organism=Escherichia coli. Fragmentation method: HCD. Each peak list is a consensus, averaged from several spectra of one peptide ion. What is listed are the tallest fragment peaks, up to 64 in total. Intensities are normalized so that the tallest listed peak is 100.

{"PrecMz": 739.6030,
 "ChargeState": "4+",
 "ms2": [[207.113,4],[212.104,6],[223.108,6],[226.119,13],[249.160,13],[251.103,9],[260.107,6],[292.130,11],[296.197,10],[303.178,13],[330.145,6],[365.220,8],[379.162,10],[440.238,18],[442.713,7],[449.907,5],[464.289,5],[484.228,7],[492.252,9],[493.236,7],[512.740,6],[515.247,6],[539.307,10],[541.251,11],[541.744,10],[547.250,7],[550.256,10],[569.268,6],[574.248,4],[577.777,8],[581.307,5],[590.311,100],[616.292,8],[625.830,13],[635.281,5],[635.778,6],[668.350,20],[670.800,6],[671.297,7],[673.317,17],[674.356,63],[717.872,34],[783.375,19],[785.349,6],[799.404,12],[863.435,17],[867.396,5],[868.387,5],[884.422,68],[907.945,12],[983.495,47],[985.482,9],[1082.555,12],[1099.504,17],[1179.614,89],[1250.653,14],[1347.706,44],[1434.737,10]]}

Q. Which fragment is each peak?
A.
mz,ion
303.178,y2 +QR
440.238,y3 +H
539.307,y4 +V
668.350,y5 +E
783.375,y6 +D
983.495,y8 +VT
492.252,y8++
1082.555,y9 +V
1179.614,y10 +P
590.311,y10++
1250.653,y11 +A
625.830,y11++
1347.706,y12 +P
674.356,y12++
449.907,y12+++
1434.737,y13 +S
717.872,y13++
799.404,y14++ +Y
863.435,y16++ +GA
515.247,b5
616.292,b6 +T
673.317,b7 +G
884.422,b9 +PN
442.713,b9++
493.236,b10++ +T
1099.504,b12 +GG
550.256,b12++
581.307,y10-H2O++
484.228,b10-H2O++
512.740,b11-H2O++
541.251,b12-H2O++
541.744,b12-NH3++
635.281,b14-H2O++
635.778,b14-NH3++
670.800,b15-H2O++
671.297,b15-NH3++
212.104,int. PN
223.108,int. YS-CO
251.103,int. YS
260.107,int. MGA
292.130,int. GAY
296.197,int. PVV
330.145,int. NTGG
365.220,int. PAPV
379.162,int. GAYS
464.289,int. PAPVV

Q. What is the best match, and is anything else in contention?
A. VGDKDTGPNTGGMGAYSPAPVVTDEVHQR
Estimated probability: 99%
Alternative assignments: none

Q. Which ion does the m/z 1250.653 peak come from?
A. The m/z 1250.653 peak is y11, meaning the last 11 residues (APVVTDEVHQR), charge 1+.